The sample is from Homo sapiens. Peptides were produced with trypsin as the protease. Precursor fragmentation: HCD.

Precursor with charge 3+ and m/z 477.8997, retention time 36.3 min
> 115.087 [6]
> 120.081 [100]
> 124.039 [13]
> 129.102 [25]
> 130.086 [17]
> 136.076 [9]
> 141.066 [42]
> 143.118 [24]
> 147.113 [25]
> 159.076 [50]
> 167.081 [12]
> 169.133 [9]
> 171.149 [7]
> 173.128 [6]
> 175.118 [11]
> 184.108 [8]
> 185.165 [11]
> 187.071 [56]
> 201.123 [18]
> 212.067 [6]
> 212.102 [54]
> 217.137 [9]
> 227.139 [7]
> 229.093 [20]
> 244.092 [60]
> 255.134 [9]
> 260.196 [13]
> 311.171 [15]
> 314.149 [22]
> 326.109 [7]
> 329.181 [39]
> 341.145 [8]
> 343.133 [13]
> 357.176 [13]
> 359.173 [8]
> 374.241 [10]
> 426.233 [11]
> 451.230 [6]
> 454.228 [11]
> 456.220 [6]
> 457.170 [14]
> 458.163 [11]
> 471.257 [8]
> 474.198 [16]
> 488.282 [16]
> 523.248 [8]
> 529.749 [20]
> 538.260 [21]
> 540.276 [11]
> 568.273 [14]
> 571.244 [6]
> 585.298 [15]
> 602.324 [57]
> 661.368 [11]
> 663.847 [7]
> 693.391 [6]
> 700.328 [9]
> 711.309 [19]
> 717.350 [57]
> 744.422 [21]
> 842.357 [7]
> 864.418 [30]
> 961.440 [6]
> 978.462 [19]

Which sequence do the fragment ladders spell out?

The precursor is at m/z 477.8997, its charge is 3+, and its neutral mass is 1430.677 Da.

The y ladder begins at 19.018 (water plus a proton) and is read from the C-terminus:
y1 147.113: +128.095 = K
y2 260.196: +113.083 = L/I
y3 374.241: +114.045 = N
y4 488.282: +114.041 = N
y5 602.324: +114.042 = N
y6 717.350: +115.026 = D
y7 864.418: +147.068 = F
y8 978.462: +114.044 = N
Gap between the last y ion and the whole peptide (MH+): 453.22 = an open gap

b ladder from the N-terminus, baseline proton = 1.007:
b? 187.071: +186.064 = perhaps W, or A + D, or E + G (order unknown)
b? 244.092: +57.021 = G
b? 357.176: +113.084 = L/I
b? 454.228: +97.052 = P
b? 568.273: +114.045 = N

That gives <186.064>GLPNFDNNNLK; these steps do not settle the rest. Any L could be I.

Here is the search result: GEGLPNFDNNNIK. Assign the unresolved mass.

- GE: calculated 186.064, observed 186.064
Peptide mass: 1430.679 Da (calculated).

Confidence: 0.99
Fragment assignments:
  120.081 F immonium
  129.102 y1-H2O
  130.086 y1-NH3
  147.113 y1
  159.076 a2
  184.108 internal-PN-CO
  187.071 b2
  212.102 internal-PN
  229.093 internal-NN
  244.092 b3
  260.196 y2
  329.181 a4
  343.133 internal-NNN
  357.176 b4
  359.173 internal-PNF
  374.241 y3
  426.233 a5
  454.228 b5
  456.220 internal-NNNI
  458.163 internal-DNNN
  471.257 y4-NH3
  474.198 internal-PNFD
  488.282 y4
  529.749 y9-NH3++
  538.260 y9++
  540.276 a6
  568.273 b6
  585.298 y5-NH3
  602.324 y5
  700.328 y6-NH3
  717.350 y6
  864.418 y7
  961.440 y8-NH3
  978.462 y8